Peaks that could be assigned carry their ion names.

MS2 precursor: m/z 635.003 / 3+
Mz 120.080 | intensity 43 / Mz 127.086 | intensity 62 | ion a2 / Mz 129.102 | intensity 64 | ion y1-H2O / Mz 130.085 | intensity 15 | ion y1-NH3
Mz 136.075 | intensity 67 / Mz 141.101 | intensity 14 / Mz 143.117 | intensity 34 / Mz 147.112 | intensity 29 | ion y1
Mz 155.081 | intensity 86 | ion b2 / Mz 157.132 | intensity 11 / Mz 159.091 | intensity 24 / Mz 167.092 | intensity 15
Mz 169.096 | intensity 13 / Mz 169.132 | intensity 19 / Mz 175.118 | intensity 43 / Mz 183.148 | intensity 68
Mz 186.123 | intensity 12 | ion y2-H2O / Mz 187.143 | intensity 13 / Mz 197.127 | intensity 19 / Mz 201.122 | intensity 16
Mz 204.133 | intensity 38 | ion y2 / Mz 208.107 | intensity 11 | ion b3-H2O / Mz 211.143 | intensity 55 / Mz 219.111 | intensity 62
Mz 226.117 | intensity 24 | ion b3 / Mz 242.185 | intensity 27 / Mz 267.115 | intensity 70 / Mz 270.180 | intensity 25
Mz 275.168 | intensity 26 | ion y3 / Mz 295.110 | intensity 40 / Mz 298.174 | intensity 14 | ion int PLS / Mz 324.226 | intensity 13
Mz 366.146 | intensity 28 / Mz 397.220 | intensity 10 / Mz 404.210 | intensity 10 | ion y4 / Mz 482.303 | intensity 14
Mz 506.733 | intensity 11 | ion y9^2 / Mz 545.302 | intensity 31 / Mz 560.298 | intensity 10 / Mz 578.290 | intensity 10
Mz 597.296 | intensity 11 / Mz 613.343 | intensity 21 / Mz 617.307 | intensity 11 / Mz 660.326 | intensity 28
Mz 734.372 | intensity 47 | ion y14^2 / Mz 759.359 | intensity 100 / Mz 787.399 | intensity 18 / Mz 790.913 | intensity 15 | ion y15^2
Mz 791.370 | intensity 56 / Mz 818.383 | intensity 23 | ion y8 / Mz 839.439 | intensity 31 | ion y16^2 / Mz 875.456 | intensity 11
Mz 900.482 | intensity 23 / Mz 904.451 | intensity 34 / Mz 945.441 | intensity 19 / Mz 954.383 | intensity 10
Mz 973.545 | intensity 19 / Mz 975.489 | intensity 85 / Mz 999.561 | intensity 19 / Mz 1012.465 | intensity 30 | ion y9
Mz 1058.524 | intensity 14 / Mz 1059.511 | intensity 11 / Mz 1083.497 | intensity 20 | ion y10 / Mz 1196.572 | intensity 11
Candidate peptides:
* GPAPLSLALAH(cam)ADIDEAGK - probable, 85%
Formula: C83H135N23O28; Bond coverage: 11 of 18; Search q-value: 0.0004; Precursor neutral mass: 1901.987 Da; Order not shown by the fragments: G1-P2, S6-L9, A12-D15

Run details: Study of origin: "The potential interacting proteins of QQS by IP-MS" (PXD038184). The analysed material came from Arabidopsis thaliana. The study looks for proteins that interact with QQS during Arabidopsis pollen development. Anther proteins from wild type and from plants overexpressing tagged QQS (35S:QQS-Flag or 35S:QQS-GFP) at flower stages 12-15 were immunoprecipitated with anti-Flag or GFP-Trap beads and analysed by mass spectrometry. Sample details: material: anthers; time: flower stage 12-15; extract: immunoprecipitate. Protease for the digest: trypsin. For these measurements the instrument was LTQ and fragmentation was done by HCD.